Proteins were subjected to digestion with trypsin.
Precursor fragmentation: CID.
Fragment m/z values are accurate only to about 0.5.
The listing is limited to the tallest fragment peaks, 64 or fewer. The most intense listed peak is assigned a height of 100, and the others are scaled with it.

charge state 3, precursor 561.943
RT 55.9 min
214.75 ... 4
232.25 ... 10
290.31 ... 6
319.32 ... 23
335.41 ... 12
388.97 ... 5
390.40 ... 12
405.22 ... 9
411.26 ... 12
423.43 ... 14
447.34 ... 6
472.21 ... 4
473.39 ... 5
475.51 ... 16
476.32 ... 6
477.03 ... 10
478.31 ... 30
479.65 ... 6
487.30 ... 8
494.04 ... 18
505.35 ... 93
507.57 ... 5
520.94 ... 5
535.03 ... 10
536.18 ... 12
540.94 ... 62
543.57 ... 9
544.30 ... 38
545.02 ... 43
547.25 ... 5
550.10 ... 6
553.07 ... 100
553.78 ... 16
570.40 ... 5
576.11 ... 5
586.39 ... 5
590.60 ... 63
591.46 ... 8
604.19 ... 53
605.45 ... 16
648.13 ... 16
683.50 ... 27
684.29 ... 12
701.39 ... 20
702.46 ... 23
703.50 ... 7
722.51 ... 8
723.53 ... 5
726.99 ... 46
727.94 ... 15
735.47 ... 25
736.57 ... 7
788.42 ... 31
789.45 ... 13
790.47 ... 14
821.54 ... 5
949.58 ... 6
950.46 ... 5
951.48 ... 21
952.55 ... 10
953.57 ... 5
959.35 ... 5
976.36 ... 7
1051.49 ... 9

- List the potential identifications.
  - KYDAPFVQMVDASGR, probability 0.99

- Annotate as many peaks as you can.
  y2 232.25 | y3 319.32 | y4 390.40 | b7^2 411.26 | y8-H2O^2 423.43 | b8^2 475.51 | b4 478.31 | y5-H2O 487.30 | y5 505.35 | b9^2 540.94 | y6-H2O 586.39 | b10^2 590.60 | y11^2 604.19 | b11^2 648.13 | b12^2 683.50 | b6 722.51 | b13^2 726.99 | y7 735.47 | y7 M+1 736.57 | b7 821.54 | b8 949.58

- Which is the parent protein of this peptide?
  Isoleucine--tRNA ligase (ileS, A0A1M6B3W7, Butyrivibrio fibrisolvens), residues 350 to 364.

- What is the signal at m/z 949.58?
  The annotation at m/z 949.58 is b8, which stands for the first 8 residues (KYDAPFVQ), charge 1+.

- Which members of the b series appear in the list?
  b4, b6, b7, b8, b9, b10, b11, b12 and b13.

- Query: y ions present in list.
  y2, y3, y4, y5, y7 and y11.